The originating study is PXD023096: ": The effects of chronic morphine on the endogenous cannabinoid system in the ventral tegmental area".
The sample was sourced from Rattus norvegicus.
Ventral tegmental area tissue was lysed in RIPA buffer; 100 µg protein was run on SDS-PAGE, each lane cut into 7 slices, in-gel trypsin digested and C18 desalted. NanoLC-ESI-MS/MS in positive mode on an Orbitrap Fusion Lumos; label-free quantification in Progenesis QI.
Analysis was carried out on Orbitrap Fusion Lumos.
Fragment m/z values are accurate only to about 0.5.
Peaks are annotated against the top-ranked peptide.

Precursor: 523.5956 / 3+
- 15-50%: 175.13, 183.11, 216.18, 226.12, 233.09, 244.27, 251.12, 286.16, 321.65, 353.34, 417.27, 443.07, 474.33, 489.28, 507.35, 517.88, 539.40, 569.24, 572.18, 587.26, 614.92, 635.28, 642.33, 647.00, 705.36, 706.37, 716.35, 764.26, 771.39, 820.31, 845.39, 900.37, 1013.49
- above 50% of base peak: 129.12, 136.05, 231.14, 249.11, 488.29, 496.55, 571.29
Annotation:
175.13 → y(1)
417.27 → y(3)
488.29 → y(4)
635.28 → y(5)
539.40 → y(9)++
647.00 → y(11)++
587.26 → b(5)-H2O
716.35 → b(6)-H2O
845.39 → b(7)-H2O
249.11 → a(2)
474.33 → b(4)-H2O or y(8)-NH3++
517.88 → prec-H2O+++
489.28 → y(4) isotope
What it could be:
  EFSKLEEAM[Oxidation]ANKR [99%]
Share of listed intensity explained: 31% | Backbone bonds with an ion: 6 of 12 | Source protein: Glutathione S-transferase omega-1 (Gsto1, Q9Z339) | Position in protein: 149-161 | Species: Rattus norvegicus | Observed mass: 1567.765 Da